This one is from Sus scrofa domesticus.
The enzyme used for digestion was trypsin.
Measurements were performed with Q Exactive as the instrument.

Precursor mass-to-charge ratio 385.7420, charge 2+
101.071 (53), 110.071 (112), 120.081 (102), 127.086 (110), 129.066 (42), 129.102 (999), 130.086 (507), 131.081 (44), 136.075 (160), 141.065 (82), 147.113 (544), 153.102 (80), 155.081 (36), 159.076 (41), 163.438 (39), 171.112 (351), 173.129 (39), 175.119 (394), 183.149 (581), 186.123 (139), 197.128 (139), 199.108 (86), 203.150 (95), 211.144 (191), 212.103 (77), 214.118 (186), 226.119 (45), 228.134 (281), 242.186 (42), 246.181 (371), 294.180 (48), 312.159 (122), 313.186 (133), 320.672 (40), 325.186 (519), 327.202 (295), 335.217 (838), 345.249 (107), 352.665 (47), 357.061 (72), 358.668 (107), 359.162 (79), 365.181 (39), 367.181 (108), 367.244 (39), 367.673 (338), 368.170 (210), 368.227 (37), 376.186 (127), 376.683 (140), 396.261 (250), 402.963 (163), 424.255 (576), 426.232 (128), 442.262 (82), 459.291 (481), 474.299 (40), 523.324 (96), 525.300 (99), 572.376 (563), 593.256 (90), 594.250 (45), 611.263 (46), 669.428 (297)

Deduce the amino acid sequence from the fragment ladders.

The 2+ precursor ion, m/z 385.7420, has neutral mass 769.469 Da.

y series, read from the C-terminus, starting from water plus a proton (19.018):
y1 147.113: +128.095 = K
y2 246.181: +99.068 = V
y3 345.249: +99.068 = V
y4 459.291: +114.042 = N
y5 572.376: +113.085 = L/I
y6 669.428: +97.052 = P
From: last y ion; to: whole peptide (MH+); difference: 101.05 = T

From a start of one proton (1.007), the b ions read from the N-terminal end:
b2 199.108: +198.101 = a gap, perhaps P + T
b4 426.232: +227.124 = a gap, perhaps A + R, or L/I + N, or Q + V
b5 525.300: +99.068 = V
Mass difference, last b ion to MH+ minus H2O: 227.17 = a gap, perhaps K + V

The match is the peptide TPINVVK. Its calculated mass is 769.470 Da. The mass differences alone cannot distinguish L from I.

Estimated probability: 0.99
Matched peaks: 129.102 = y1-H2O; 130.086 = y1-NH3; 147.113 = y1; 171.112 = a2; 199.108 = b2; 246.181 = y2; 294.180 = b3-H2O; 313.186 = int NVV; 325.186 = int PIN; 327.202 = int INV; 335.217 = y6^2+; 345.249 = y3; 424.255 = int PINV; 426.232 = b4; 442.262 = y4-NH3; 459.291 = y4; 523.324 = int PINVV; 525.300 = b5; 572.376 = y5; 669.428 = y6